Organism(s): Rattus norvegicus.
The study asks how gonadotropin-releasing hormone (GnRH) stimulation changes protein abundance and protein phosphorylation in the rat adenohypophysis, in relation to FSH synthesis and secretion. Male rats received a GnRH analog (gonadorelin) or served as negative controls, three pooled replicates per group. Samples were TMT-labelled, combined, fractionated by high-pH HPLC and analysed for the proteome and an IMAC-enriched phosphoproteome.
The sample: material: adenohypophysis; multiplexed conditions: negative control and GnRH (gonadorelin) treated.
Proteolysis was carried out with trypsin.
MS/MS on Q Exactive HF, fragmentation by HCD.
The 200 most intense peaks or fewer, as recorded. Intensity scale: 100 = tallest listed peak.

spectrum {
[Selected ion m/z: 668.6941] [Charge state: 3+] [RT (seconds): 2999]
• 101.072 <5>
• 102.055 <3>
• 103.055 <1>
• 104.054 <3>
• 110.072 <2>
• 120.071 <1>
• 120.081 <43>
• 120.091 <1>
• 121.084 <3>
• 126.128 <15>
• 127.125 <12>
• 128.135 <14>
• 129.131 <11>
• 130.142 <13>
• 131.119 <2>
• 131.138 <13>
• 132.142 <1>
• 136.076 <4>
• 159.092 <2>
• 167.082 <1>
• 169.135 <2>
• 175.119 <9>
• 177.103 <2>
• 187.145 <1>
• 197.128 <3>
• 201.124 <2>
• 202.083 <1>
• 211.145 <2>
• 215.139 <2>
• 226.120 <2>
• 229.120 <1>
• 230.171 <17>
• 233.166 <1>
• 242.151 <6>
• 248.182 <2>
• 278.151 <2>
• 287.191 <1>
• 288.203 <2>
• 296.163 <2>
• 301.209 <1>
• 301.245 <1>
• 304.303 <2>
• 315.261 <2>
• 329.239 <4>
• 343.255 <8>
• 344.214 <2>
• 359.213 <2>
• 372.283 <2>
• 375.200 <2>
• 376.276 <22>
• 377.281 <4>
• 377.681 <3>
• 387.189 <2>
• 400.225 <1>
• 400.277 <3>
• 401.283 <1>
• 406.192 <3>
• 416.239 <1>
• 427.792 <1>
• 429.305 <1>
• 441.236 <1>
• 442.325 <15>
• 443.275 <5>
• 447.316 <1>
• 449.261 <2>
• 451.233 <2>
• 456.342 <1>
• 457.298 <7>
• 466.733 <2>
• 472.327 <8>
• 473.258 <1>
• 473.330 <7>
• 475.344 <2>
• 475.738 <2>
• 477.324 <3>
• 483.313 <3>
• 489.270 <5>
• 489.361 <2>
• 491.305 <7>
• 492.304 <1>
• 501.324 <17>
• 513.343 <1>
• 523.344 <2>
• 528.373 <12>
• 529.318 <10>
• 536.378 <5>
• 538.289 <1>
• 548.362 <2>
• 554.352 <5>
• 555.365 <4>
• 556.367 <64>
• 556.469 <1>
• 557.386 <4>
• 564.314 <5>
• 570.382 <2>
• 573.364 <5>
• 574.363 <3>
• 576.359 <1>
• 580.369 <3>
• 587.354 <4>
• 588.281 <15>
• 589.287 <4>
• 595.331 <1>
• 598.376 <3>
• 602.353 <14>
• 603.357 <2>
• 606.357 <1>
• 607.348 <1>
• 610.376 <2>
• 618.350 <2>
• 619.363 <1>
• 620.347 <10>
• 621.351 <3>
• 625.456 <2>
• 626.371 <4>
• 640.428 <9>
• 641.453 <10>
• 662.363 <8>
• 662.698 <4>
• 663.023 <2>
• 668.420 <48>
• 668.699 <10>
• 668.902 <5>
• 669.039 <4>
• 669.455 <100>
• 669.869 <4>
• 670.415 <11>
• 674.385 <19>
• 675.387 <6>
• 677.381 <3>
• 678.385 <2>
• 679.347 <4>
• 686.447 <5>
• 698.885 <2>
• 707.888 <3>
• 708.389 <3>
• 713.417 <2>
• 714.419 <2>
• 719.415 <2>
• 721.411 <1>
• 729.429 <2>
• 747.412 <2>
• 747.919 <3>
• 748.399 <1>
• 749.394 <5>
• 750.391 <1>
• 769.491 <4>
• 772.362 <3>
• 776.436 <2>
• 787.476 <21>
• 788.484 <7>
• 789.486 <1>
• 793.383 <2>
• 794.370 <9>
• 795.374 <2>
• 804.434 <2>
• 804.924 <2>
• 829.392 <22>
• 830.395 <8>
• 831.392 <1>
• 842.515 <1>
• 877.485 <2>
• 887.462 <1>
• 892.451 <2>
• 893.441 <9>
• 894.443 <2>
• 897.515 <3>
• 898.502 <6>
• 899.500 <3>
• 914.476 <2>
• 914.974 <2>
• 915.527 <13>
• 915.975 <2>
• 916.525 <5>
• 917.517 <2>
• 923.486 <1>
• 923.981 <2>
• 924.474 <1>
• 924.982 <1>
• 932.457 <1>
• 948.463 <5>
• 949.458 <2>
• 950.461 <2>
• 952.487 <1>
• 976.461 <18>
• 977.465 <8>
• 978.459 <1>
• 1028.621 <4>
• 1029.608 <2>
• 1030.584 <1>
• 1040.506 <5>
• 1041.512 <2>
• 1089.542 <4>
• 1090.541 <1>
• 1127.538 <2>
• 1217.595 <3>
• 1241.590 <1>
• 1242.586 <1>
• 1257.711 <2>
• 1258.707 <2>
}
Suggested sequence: (+229.16)-ENDPSGFLQISDALIR - high
Modified residues: a TMT 6/10/11-plex tag on the N-terminus; Chemical formula: C85[13C]4H143N22[15N]O29; Calculated monoisotopic mass: 2003.0527 Da; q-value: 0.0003; Taxon: Rattus norvegicus; Residues the ladder does not order: P4-S5, A13-L14
Explained peaks: y1 (175.119), y2 (288.203), y4 (472.327), y5 (587.354), y6 (674.385), y7 (787.476), y8 (915.527), y9 (1028.621), b1 (359.213), b2 (473.258), b3 (588.281), b5 (772.362), b6 (829.392), b7 (976.461), b8 (1089.542), b9 (1217.595), y8-H2O (897.515), y8-NH3 (898.502), y8-H2O++ (449.261), a7 (948.463), prec-NH3+++ (663.023), internal ISDA (387.189), immonium Q (101.072), immonium E (102.055), immonium F (120.081), tag ion (230.171), reporter (126.128), reporter (127.125), reporter (128.135), reporter (129.131), reporter (130.142), reporter (131.138), immonium F 13C (121.084), reporter 13C (132.142), b3 13C (589.287), y6 13C (675.387), y7 13C (788.484), y7 13C2 (789.486), b6 13C (830.395), b6 13C2 (831.392), y8-NH3 13C (899.500), y8 13C (916.525), b7 13C (977.465), b8 13C (1090.541)